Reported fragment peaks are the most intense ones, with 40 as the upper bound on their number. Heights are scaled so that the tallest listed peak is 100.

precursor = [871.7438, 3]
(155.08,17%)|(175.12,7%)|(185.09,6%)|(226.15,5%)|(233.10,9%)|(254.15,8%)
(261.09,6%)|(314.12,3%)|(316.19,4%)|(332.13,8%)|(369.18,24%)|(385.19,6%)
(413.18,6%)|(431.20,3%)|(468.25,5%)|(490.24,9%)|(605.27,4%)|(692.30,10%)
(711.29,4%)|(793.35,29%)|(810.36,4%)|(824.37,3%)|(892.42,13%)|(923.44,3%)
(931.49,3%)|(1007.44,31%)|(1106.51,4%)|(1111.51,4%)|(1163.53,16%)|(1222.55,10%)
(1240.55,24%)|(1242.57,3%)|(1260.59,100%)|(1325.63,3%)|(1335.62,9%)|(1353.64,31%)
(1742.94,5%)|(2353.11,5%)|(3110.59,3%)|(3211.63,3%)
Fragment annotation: 175.12 is y1; 490.24 is y3; 605.27 is y4; 692.30 is y5; 793.35 is y6; 892.42 is y7; 1007.44 is y8; 1106.51 is y9; 1163.53 is y10; 1260.59 is y11; 2353.11 is y21; 261.09 is b2; 332.13 is b3; 431.20 is b4; 1111.51 is b10; 1240.55 is b11; 1353.64 is b12; 314.12 is b3-H2O; 413.18 is b4-H2O; 1222.55 is b11-H2O; 1335.62 is b12-H2O; 233.10 is a2; 155.08 is PG internal; 254.15 is PGV internal; 369.18 is PGVD internal; 468.25 is PGVDV internal
Candidate: EMAVVSEHLDELPGVDVTSDWER
Posterior probability: 99%
Mods: none
Molecular formula: C112H173N29O41S
Theoretical neutral mass: 2612.2064 Da
Matched intensity: 87%
Bonds covered: 15 of 22
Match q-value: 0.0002
Protein: Penicillin-binding protein 2A (pbpA, P54488)
Taxon: Bacillus subtilis
Residues the ladder does not order: E1-M2, V5-D10, W21-E22

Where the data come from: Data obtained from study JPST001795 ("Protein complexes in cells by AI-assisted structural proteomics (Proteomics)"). The biological material was derived from Bacillus subtilis subsp. subtilis str. 168. Cells lysed with lysozyme and sonication, proteins precipitated with chloroform/methanol, reduced, alkylated with acrylamide and digested with LysC/trypsin, then cleaned on C18 StageTips; 90 min reversed-phase nanoLC on a Q Exactive HF with HCD. Recorded for this sample: strain: 168. The digestion used trypsin.